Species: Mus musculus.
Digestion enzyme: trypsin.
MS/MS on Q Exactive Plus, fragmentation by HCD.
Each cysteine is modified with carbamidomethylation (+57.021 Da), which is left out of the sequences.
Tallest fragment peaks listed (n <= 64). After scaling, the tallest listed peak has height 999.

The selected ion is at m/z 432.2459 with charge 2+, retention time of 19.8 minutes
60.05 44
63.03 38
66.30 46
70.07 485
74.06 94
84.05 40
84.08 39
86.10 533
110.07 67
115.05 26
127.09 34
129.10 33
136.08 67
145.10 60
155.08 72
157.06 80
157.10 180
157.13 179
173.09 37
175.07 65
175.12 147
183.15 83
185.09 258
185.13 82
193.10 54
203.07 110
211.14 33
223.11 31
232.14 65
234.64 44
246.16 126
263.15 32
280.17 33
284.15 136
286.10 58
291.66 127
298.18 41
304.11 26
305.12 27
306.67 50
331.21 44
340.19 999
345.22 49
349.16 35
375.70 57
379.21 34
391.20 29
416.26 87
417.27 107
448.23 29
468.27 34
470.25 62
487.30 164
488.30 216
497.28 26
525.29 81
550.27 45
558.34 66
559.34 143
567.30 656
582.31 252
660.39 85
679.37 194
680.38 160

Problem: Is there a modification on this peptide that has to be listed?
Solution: No, none.

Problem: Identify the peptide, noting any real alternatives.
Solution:
1) LAPGGHVGR (0.99)

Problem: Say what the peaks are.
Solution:
70.07 → P immonium
86.10 → L/I immonium
110.07 → H immonium
115.05 → int. GG
127.09 → int. PG-CO
129.10 → int. VG-CO
155.08 → int. PG
157.10 → int. VG
157.13 → a_2
175.12 → y_1
185.13 → b_2
232.14 → y_2
234.64 → y_4++
263.15 → y_5++
291.66 → y_6++
340.19 → y_7++
349.16 → int. PGGH
375.70 → y_8++
448.23 → int. PGGHV
468.27 → y_4
525.29 → y_5
582.31 → y_6
679.37 → y_7

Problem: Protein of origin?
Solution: Large ribosomal subunit protein uL4 (Rpl4, Q9D8E6), residues 240 to 248.

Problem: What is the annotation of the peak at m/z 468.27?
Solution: Identity of m/z 468.27: y_4 - the last 4 residues (HVGR), charge 1+.

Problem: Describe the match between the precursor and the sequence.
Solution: Error in ppm: -0.1 (calculated m/z 432.2459).